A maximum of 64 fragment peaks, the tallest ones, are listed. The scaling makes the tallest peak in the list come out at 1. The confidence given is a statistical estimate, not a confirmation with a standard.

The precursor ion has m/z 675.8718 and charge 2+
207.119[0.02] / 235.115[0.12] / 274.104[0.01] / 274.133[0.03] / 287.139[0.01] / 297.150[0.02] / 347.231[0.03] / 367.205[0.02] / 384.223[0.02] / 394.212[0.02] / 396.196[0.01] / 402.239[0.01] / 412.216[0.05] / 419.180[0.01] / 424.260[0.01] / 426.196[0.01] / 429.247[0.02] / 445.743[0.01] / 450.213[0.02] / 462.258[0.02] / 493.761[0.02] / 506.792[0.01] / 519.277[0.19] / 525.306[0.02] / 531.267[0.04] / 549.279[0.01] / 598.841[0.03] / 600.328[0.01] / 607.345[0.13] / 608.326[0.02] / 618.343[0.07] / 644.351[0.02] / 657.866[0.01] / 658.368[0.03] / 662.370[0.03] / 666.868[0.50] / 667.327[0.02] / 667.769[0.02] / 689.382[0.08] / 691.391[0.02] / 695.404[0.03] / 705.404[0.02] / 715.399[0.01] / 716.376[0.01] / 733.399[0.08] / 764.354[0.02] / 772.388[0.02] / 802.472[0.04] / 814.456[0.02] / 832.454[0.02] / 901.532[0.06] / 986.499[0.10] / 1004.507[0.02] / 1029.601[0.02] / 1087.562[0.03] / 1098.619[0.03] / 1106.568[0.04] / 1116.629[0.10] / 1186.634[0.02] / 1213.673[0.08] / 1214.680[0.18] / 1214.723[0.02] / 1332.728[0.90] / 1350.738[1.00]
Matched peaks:
y3 +TVK	347.23
y4 +D	462.26
y5 +G	519.28
y6 +V	618.34
y7 +A	689.38
y8 +L	802.47
y9 +V	901.53
y10 +Q	1029.60
y11 +S	1116.63
y12 +P	1213.67
y12++	607.35
b2 +HP	235.12
b4 +SQ	450.21
b5 +V	549.28
b6 +L	662.37
b7 +A	733.40
b7++	367.21
b8 +V	832.45
b10 +GD	1004.51
y6-H2O	600.33
y10-NH3++	506.79
y11-H2O	1098.62
y12-NH3++	598.84
b5-H2O	531.27
b6-H2O	644.35
b7-H2O	715.40
b7-NH3	716.38
b8-H2O	814.46
b10-H2O	986.50
b10-H2O++	493.76
b11-H2O	1087.56
b12-H2O	1186.63
a7	705.40
precursor-H2O++	666.87
precursor	1350.74
internal GDT	274.10
internal PSQVL	525.31
Proposed sequence: HPSQVLAVGDTVK
Match confidence: very high, 99%
Modifications: none
Intensity explained: 66%
Cleavages seen: 10 of 12
Organism: Caulobacter vibrioides
Order not fixed by the main ion series: T11-K13

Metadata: Sample organism: Caulobacter vibrioides NA1000. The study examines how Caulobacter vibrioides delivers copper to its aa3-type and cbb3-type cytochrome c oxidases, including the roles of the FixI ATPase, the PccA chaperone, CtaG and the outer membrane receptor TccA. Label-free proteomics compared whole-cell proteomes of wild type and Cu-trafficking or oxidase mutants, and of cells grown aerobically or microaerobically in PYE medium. Sample details: strain: NA1000; material: whole cells. Cleavage enzyme: trypsin. These spectra were measured on timsTOF Pro.